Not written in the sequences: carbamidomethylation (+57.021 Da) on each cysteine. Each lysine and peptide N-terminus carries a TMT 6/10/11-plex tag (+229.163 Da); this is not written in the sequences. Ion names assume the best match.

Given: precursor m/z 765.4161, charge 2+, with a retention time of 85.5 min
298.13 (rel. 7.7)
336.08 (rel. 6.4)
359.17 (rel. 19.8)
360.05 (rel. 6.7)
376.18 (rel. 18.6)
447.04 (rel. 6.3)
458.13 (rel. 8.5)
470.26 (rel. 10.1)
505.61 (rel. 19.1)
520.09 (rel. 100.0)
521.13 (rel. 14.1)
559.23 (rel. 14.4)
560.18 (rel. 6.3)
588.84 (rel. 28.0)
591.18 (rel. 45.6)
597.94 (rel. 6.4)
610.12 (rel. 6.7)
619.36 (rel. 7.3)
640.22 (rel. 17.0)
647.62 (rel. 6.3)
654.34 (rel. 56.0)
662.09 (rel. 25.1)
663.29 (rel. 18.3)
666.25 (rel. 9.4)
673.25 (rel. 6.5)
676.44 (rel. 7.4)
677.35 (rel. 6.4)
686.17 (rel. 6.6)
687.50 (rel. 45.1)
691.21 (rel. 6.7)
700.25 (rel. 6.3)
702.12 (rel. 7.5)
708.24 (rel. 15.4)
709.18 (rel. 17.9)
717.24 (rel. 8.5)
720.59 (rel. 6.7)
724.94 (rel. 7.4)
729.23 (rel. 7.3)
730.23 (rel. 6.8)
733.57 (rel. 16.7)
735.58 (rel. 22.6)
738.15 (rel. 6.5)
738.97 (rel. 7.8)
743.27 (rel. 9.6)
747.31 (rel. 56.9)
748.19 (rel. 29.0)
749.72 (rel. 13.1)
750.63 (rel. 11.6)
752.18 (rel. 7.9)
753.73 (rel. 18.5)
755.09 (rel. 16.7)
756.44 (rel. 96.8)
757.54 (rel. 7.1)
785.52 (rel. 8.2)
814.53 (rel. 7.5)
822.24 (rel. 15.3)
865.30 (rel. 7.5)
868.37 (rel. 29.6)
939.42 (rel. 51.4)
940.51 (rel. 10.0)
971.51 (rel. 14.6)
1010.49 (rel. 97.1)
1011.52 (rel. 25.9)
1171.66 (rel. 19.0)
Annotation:
336.08 → y2
359.17 → b1
360.05 → b1 13C
520.09 → y4
521.13 → y4 13C
559.23 → b3
560.18 → b3 13C
591.18 → y5
662.09 → y6
756.44 → precursor-H2O++
868.37 → b6
939.42 → b7
940.51 → b7 13C
971.51 → y9
1010.49 → b8
1011.52 → b8 13C
Hits:
* ESLPVIAAPSMW: 0.99
PTMs: only the fixed ones
Elemental formula: C68[13C]4H113N14[15N]O19S
Calculated monoisotopic mass: 1528.8162 Da
Error: +0.9 ppm
Intensity explained: 46%
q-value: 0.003

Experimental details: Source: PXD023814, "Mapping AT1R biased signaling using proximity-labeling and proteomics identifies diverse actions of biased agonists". Biological source: Homo sapiens. Experimental condition: material: cells (streptavidin-enriched proximity-labeled proteins); genotype: doxycycline-inducible AT1R-APEX overexpression; extract: biotin-streptavidin enrichment; method: TMT multiplexed labeling, Orbitrap. Digest: trypsin. Fragmentation: CID. Fragments were measured at unit resolution, so match them within 0.5 m/z.